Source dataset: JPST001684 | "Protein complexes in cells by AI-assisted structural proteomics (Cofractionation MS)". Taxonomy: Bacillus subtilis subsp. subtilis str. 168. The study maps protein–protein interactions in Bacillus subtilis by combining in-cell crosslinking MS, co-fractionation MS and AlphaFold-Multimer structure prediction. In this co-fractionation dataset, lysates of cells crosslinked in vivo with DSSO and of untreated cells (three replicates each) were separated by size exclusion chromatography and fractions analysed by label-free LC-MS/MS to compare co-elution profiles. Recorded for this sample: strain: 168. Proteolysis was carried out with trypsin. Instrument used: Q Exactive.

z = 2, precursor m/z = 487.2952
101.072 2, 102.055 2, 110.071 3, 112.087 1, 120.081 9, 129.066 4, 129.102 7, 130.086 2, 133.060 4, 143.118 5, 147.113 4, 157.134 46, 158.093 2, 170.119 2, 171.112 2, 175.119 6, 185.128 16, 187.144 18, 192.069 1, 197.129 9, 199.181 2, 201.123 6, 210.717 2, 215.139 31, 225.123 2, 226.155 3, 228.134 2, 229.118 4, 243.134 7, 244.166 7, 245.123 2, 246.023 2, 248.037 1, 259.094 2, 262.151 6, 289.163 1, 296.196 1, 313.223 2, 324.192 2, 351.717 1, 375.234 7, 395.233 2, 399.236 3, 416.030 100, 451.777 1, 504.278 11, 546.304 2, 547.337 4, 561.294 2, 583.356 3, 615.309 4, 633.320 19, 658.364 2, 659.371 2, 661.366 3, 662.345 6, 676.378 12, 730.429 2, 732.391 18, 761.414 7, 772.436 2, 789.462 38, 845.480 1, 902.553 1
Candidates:
  ALLERFPK - 99%
Mods: none
Formula: C46H76N12O11
Monoisotopic mass: 972.5757 Da
Mass error: +0.2 ppm
Bond coverage: 7 of 7
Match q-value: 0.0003
From protein: D-alanine--D-alanyl carrier protein ligase (dltA, P39581)
Taxon: Bacillus subtilis
Order taken from the database: none
Fragment matches:
mz,ion
147.113,y(1)
244.166,y(2)
547.337,y(4)
676.378,y(5)
789.462,y(6)
395.233,y(6)++
902.553,y(7)
451.777,y(7)++
185.128,b(2)
583.356,b(5)
730.429,b(6)
129.102,y(1)-H2O
130.086,y(1)-NH3
226.155,y(2)-H2O
658.364,y(5)-H2O
772.436,y(6)-NH3
157.134,a(2)
399.236,internal-LER
546.304,internal-LERF
102.055,imm. E
112.087,imm. R-NH3
120.081,imm. F